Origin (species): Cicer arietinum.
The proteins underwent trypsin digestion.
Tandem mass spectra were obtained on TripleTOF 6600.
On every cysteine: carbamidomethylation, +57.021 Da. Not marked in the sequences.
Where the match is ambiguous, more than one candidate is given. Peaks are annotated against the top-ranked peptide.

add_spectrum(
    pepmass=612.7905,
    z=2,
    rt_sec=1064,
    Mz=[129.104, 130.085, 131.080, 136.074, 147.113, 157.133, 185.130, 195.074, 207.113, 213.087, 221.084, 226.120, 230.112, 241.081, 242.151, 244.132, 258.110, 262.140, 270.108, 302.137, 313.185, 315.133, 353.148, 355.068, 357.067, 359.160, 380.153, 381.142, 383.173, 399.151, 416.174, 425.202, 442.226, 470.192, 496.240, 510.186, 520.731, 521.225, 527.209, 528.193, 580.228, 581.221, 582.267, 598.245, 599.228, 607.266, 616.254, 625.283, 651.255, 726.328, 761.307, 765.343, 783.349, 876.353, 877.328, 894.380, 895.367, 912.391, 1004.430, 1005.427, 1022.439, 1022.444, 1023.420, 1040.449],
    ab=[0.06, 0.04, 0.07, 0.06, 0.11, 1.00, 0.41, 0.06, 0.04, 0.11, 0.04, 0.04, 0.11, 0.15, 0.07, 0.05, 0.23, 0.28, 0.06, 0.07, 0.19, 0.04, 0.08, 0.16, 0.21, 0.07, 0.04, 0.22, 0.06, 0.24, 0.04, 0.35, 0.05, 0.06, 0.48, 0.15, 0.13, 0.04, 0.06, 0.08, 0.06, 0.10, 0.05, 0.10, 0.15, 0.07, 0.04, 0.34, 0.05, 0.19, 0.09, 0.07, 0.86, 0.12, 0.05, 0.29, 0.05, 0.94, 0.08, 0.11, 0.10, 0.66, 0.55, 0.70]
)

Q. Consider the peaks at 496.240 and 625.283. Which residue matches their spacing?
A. Gap: 129.043 | Match: glutamate (E) | Residue mass: 129.043

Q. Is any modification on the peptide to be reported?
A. No, nothing to report.

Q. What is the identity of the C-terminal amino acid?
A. K, lysine.

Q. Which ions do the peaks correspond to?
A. y1 +K = 147.11; y2 +D = 262.14; y3 +Y = 425.20; y4 +A = 496.24; y5 +E = 625.28; y6 +T = 726.33; y7 +G = 783.35; y8 +E = 912.39; y9 +Q = 1040.45; y9^2+ = 520.73; b2 +AI = 185.13; b3 +Q = 313.19; b4 +E = 442.23; y1-17 = 130.09; y2-18 = 244.13; y5-18 = 607.27; y7-18 = 765.34; y7-18^2+ = 383.17; y8-18 = 894.38; y8-17 = 895.37; y9-18 = 1022.44; y9-17 = 1023.42; a2 = 157.13; internal QE-28 = 230.11; internal IQ = 242.15; internal QE = 258.11; internal TEA = 302.14; internal QEGT = 416.17; Imm-Y = 136.07

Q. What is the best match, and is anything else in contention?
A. AIQEGTEAYDK (99%)

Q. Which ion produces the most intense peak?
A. The identity of the m/z 157.133 peak is a2: the first 2 residues (AI), charge 1+, minus CO.

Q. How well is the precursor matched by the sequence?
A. The error is -0.4 ppm relative to the theoretical m/z of 612.7908.

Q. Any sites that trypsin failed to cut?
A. No site was missed.

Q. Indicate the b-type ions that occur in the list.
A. b2, b3 and b4.